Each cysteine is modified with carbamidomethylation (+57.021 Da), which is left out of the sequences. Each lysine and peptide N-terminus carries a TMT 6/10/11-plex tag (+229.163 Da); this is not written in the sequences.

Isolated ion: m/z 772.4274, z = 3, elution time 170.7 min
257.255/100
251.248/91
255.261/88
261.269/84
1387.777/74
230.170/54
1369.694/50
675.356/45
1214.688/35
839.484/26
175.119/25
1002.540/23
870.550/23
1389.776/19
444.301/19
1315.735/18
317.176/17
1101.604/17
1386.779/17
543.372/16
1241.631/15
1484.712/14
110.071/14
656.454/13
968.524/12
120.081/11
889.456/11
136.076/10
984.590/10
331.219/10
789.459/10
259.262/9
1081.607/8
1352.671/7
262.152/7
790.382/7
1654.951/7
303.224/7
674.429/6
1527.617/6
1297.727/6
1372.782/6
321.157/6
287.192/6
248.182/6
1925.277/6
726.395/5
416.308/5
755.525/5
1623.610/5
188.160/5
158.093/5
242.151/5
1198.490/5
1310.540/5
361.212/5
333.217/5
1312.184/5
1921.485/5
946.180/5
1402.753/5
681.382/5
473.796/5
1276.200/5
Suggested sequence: MKLDQCLELQLFYR [almost certain]
Share of listed intensity explained: 23%
Bond coverage: 9 of 13
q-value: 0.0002
Protein's organism: Mytilus galloprovincialis
Precursor neutral mass: 2314.260 Da
Order not shown by the fragments: K2-L3, Q10-Y13
Matched peaks: 120.081 -> Imm-F, 136.076 -> Imm-Y, 158.093 -> y1-NH3, 175.119 -> y1, 230.170 -> cleaved tag, 321.157 -> y2-NH3, 333.217 -> a1, 361.212 -> b1, 473.796 -> b4++, 726.395 -> y5, 839.484 -> y6, 968.524 -> y7, 1081.607 -> y8, 1241.631 -> y9, 1352.671 -> y10-NH3, 1369.694 -> y10, 1484.712 -> y11
Probable co-eluting peptide: TLVLVDNWSLR, 2+, precursor 772.95. Ions: 444.301 -> b2, 543.372 -> b3, 656.454 -> b4, 675.356 -> y5, 755.525 -> b5, 790.382 -> y6, 870.550 -> b6, 889.456 -> y7, 984.590 -> b7, 1002.540 -> y8, 1101.604 -> y9, 1214.688 -> y10

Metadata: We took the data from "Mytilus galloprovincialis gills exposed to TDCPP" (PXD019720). The biological material was derived from Mytilus galloprovincialis. The protein sample was treated with trypsin for digestion. The instrument in this experiment was LTQ Orbitrap Elite.